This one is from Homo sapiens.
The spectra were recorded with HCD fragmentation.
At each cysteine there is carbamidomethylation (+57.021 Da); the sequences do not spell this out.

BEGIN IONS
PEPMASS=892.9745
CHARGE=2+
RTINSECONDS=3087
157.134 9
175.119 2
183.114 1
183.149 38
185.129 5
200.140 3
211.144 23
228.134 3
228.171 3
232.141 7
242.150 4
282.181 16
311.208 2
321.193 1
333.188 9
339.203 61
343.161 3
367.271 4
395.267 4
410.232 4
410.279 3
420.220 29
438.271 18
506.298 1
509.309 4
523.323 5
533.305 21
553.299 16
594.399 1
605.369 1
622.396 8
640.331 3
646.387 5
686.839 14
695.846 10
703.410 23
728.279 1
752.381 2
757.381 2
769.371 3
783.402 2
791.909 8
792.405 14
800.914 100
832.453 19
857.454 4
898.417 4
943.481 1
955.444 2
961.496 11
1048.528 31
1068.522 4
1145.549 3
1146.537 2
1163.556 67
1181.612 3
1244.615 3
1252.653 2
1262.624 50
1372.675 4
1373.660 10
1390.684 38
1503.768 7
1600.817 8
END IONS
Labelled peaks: 800.91 = y15^2+; 1163.56 = y11; 339.20 = int PIQ; 1262.62 = y12; 183.15 = int LP-CO; 1390.68 = y13; 1048.53 = y10; 420.22 = y4; 211.14 = int LP; 703.41 = y7; 533.31 = y5; 832.45 = y8; 438.27 = int PIQV; 553.30 = int PIQVD; 282.18 = b3; 686.84 = y13-H2O^2+; 792.41 = y15-NH3^2+; 961.50 = y9; 695.85 = y13^2+; 1373.66 = y13-NH3; 333.19 = y3; 157.13 = a2; 1600.82 = y15; 791.91 = y15-H2O^2+; 622.40 = b6; 1503.77 = y14; 232.14 = y2; 523.32 = b5; 185.13 = b2; 646.39 = y6; 1372.68 = y13-H2O; 242.15 = int IQ; 395.27 = b4; 367.27 = a4; 857.45 = y16^2+; 200.14 = int QV-CO; 228.13 = int QV; 1145.55 = y11-H2O; 343.16 = int QVD; 640.33 = int PIQVDS; 1244.62 = y12-H2O; 1146.54 = y11-NH3; 175.12 = y1; 752.38 = y14^2+; 1252.65 = b12; 605.37 = b6-NH3; 506.30 = b5-NH3; 594.40 = a6; 943.48 = y9-H2O
Suggested sequence: ALPIQVDSEEGLLSTGR (near certain)
Modified residues: none
Chemical formula: C76H129N21O28
Mass error: +1.6 ppm
Matched intensity: 95%
Cleavages seen: 16 of 16
Taxon: Homo sapiens
Observed mass: 1783.934 Da